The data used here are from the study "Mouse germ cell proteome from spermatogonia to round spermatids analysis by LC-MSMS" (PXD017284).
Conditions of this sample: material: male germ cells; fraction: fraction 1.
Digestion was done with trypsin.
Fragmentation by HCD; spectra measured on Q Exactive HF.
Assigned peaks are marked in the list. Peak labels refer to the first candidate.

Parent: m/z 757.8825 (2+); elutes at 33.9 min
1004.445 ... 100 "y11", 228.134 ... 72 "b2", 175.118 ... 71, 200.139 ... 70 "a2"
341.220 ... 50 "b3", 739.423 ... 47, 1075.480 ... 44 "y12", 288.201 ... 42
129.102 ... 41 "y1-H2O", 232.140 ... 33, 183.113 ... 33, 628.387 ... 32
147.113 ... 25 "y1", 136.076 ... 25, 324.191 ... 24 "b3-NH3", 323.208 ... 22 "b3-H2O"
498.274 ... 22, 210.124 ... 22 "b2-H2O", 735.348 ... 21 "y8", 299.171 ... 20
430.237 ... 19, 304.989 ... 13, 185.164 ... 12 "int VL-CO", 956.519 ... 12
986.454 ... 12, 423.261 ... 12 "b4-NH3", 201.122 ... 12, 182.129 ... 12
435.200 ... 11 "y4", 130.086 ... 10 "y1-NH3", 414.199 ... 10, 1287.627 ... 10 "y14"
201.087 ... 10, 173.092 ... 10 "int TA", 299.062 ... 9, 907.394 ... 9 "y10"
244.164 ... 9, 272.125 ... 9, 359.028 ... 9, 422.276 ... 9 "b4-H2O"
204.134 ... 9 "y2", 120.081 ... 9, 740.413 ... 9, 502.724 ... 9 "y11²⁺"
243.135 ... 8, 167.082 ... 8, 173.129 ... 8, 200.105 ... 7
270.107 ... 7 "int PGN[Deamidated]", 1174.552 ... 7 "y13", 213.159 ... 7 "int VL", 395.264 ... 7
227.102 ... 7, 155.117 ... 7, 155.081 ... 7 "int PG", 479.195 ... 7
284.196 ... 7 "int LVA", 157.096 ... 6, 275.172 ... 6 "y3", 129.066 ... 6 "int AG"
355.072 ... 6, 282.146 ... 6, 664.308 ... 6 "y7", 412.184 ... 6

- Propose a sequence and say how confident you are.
  QVLVAPGN[Deamidated]AGTAC[Carbamidomethyl]AGK
Match probability: 0.98

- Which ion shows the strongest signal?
  Ion y11 is the peak at m/z 1004.445: the last 11 residues (PGNAGTACAGK), charge 1+.

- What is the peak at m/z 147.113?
  The identity of the m/z 147.113 peak is y1: the last residue (K), charge 1+.

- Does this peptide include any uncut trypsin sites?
  No, none.